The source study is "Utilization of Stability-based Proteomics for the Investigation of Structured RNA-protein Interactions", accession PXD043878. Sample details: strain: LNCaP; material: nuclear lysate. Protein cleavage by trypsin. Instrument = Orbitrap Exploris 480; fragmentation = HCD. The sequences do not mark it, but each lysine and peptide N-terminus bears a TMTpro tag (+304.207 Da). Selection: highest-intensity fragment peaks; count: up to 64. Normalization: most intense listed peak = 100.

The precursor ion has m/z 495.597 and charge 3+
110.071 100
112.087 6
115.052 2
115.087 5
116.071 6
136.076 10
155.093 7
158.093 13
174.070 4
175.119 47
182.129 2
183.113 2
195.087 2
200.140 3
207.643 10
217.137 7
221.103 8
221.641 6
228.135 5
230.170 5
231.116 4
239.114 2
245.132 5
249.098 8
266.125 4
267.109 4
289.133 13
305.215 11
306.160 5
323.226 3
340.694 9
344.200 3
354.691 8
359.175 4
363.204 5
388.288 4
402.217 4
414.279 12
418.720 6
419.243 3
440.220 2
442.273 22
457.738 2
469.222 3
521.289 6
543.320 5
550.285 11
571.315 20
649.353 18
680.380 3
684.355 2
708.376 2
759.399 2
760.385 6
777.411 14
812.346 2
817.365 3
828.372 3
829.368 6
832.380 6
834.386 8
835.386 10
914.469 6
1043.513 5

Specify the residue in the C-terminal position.
R (arginine).

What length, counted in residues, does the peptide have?
It contains 9 residues.

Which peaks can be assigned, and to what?
175.12 = y1; 306.16 = y2; 419.24 = y3; 550.29 = y4; 649.35 = y5; 777.41 = y6; 914.47 = y7; 457.74 = y7 2+; 1043.51 = y8; 442.27 = b1; 221.64 = b1 2+; 571.32 = b2; 708.38 = b3; 354.69 = b3 2+; 418.72 = b4 2+; 158.09 = y1-NH3; 289.13 = y2-NH3; 402.22 = y3-NH3; 760.39 = y6-NH3; 414.28 = a1; 543.32 = a2; 680.38 = a3; 200.14 = internal QV-CO; 217.14 = internal ML-CO; 228.14 = internal QV; 231.12 = internal VM; 239.11 = internal EH-CO; 245.13 = internal ML; 249.10 = internal EH-H2O; 266.13 = internal HQ; 267.11 = internal EH; 344.20 = internal VML; 359.18 = internal QVM; 110.07 = immonium H; 112.09 = immonium R-NH3; 305.22 = cleaved tag

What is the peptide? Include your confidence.
HEHQVMLMR
Reliability: 0.99
Could also be: none found

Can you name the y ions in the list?
y1, y2, y3, y4, y5, y6, y7 and y8.

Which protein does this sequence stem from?
Non-POU domain-containing octamer-binding protein (NONO, Q15233), residues 305 to 313.

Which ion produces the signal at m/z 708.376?
The signal at m/z 708.376 corresponds to b3, namely the first 3 residues (HEH), charge 1+.

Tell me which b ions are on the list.
b1, b2, b3 and b4.